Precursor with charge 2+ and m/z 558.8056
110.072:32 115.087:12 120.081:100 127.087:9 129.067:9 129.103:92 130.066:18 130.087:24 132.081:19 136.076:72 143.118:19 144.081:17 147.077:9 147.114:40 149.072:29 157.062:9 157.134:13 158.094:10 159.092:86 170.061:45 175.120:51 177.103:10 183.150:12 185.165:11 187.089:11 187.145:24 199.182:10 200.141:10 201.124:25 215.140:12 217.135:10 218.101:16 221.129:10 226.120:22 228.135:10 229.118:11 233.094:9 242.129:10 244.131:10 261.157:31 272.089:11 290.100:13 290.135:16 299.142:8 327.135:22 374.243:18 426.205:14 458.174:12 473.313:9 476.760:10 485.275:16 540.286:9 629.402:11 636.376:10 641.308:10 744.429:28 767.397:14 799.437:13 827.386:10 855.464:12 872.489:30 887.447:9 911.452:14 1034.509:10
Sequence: FPQDIEIVR
Confidence: secure
PTMs: none | Precursor error: -0.8 ppm | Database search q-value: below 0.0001 | Order not shown by the fragments: I5-V8
Fragment matches: 120.081 (immonium F), 175.120 (y1), 872.489 (y7), 744.429 (y6), 485.275 (y8²⁺), 855.464 (y7-NH3), 629.402 (y5), 217.135 (a2), 476.760 (y8-NH3²⁺), 158.094 (y1-NH3)

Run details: The digestion used trypsin. Ions fragmented via HCD.